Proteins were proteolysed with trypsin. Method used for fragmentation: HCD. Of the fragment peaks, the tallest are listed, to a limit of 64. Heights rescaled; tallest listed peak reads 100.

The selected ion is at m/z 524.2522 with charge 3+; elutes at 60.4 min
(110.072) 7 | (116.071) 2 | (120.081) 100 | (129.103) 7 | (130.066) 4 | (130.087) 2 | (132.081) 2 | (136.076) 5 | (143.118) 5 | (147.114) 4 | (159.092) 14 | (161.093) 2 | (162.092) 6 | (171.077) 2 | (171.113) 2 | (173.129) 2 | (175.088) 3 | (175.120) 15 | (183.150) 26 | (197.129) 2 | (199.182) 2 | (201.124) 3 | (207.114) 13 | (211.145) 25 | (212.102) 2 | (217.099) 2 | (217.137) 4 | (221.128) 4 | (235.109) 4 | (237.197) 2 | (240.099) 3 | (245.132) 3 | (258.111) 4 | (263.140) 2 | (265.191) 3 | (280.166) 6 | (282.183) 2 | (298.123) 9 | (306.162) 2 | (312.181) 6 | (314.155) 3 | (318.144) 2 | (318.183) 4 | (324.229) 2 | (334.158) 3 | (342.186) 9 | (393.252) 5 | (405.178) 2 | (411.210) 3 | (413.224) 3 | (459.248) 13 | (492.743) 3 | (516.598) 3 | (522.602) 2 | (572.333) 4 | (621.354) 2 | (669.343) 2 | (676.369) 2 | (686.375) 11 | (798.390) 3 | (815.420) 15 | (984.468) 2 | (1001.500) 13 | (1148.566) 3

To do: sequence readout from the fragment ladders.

Precursor m/z 524.2522, charge 3+, neutral mass 1569.735 Da.

y ladder, read from the C-terminal end, beginning with water plus a proton (19.018):
y1 175.120: +156.102 = R
y2 312.181: +137.061 = H
y3 459.248: +147.067 = F
y4 572.333: +113.085 = L/I
y5 686.375: +114.042 = N
y6 815.420: +129.045 = E
y7 1001.500: +186.080 = W
y8 1148.566: +147.066 = F
Difference between MH+ and the last y ion: 422.18 = a gap that this step does not resolve

Combined: {422.18}FWENLFHR. These steps give only the mass of each gap. Each L may be isoleucine.

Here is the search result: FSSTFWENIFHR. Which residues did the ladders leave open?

FSST accounts for the 422.18 gap (calc. 422.180).
Its calculated mass is 1569.736 Da, and the precursor gives 1569.735.

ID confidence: confident, 99%
Explained peaks: 175.12 -> y1, 312.18 -> y2, 459.25 -> y3, 572.33 -> y4, 686.38 -> y5, 815.42 -> y6, 1001.50 -> y7, 1148.57 -> y8, 235.11 -> b2, 669.34 -> y5-NH3, 798.39 -> y6-NH3, 984.47 -> y7-NH3, 492.74 -> y7-NH3²⁺, 217.10 -> b2-H2O, 405.18 -> b4-H2O, 207.11 -> a2, 306.16 -> internal FW-CO, 334.16 -> internal FW, 110.07 -> immonium H, 120.08 -> immonium F, 159.09 -> immonium W